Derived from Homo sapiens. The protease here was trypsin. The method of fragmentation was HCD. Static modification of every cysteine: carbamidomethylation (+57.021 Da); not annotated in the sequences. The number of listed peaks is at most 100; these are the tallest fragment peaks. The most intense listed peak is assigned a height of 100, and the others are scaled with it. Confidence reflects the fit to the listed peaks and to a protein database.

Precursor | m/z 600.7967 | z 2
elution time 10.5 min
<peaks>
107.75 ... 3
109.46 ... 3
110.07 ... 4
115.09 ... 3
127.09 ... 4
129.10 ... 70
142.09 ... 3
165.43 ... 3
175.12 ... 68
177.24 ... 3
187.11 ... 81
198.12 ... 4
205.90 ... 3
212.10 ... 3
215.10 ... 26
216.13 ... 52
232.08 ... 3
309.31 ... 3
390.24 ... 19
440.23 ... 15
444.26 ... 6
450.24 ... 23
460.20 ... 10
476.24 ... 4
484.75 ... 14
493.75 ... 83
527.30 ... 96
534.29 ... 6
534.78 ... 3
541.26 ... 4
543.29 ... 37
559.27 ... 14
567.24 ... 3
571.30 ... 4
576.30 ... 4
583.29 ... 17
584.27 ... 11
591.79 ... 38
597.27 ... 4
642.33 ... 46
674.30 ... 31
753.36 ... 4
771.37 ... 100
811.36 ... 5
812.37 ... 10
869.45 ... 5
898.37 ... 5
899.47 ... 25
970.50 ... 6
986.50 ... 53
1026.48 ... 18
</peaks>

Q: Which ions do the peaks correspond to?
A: 175.12 (y1) | 390.24 (y3) | 527.30 (y4) | 642.33 (y5) | 771.37 (y6) | 899.47 (y7) | 450.24 (y7²⁺) | 986.50 (y8) | 493.75 (y8²⁺) | 543.29 (y9²⁺) | 215.10 (b2) | 559.27 (b5) | 674.30 (b6) | 811.36 (b7) | 1026.48 (b9) | 753.36 (y6-H2O) | 484.75 (y8-H2O²⁺) | 534.29 (y9-H2O²⁺) | 541.26 (b5-H2O) | 187.11 (a2) | 591.79 (precursor-H2O²⁺) | 198.12 (internal-SK-H2O) | 216.13 (internal-SK) | 460.20 (internal-SKED) | 110.07 (imm(H))

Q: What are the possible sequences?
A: DVSKEDHSKR (confidence 90%)

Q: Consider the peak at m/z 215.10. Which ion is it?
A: At m/z 215.10 the ion is b2, which denotes the first 2 residues (DV), charge 1+.

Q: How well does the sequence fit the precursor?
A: The m/z should be 600.8020 in theory, so the error is -8.8 ppm.

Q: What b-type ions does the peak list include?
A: b2, b5, b6, b7 and b9.

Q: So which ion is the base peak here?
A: The ion y6 accounts for m/z 771.37: the last 6 residues (EDHSKR), charge 1+.